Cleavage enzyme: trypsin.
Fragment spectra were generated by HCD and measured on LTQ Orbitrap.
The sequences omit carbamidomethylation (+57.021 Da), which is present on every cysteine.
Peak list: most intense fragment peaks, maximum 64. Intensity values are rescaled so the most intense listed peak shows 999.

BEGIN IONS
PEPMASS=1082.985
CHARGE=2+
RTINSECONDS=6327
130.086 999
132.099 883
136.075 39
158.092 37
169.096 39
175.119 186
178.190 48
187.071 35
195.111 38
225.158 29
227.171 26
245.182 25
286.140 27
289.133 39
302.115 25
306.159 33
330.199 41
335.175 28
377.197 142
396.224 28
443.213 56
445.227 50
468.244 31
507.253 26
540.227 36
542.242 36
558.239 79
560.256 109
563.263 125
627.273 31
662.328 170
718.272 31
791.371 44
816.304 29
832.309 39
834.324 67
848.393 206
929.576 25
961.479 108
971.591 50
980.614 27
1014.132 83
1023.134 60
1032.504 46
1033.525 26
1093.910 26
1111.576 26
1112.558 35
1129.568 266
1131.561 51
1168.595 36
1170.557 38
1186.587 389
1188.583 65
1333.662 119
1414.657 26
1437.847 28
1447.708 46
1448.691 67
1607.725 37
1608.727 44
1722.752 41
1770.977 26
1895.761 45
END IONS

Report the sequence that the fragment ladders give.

Neutral precursor mass: 2163.955 Da, from m/z 1082.985 at charge 2+.

y ladder, starting at 19.018 for water plus a proton, read from the C-terminus:
y1 175.119: +156.101 = R
y2 306.159: +131.040 = M
y3 377.197: +71.038 = A
y ion 563.263: +186.066 = a gap that fits W, or A + D, or E + G (order open)
y ion 662.328: +99.065 = V
y ion 791.371: +129.043 = E
y ion 848.393: +57.022 = G
y ion 961.479: +113.086 = L/I
y ion 1032.504: +71.025 = A
y ion 1129.568: +97.064 = P
y ion 1186.587: +57.019 = G
y ion 1333.662: +147.075 = F
y ion 1447.708: +114.046 = N
y ion 1607.725: +160.017 = C(+57.02)
y ion 1722.752: +115.027 = D
Delta mass, final y ion to intact peptide (MH+): 442.21 = a gap of unknown composition

We read the b series from the N-terminus, starting from a proton (1.007):
b ion 443.213: +442.206 = a gap of unknown composition
b ion 558.239: +115.026 = D
b ion 718.272: +160.033 = C(+57.02)
b ion 832.309: +114.037 = N

The steps fix {442.206}DCNFGPALGEV{186.066}AMR, where a mass stands for residues that they leave open. L stands for leucine or isoleucine, which have the same mass.

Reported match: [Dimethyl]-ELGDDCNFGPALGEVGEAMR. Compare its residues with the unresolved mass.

442.206 Da is [Dimethyl]-ELGD, whose residues add up to 442.206.
186.066 Da is GE, whose residues add up to 186.064.
The whole peptide comes to 2163.957 Da, against 2163.955 measured.

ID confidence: 90%
Ion assignments:
130.09 → a1
158.09 → y1-17
169.10 → int. PA
175.12 → y1
187.07 → int. GE
286.14 → int. LGD
289.13 → y2-17
306.16 → y2
377.20 → y3
443.21 → b4
468.24 → int. PALGE
540.23 → b5-18
558.24 → b5
563.26 → y5
662.33 → y6
718.27 → b6
791.37 → y7
832.31 → b7
848.39 → y8
961.48 → y9
1032.50 → y10
1129.57 → y11
1186.59 → y12
1333.66 → y13
1447.71 → y14
1607.73 → y15
1608.73 → y15 M+1
1722.75 → y16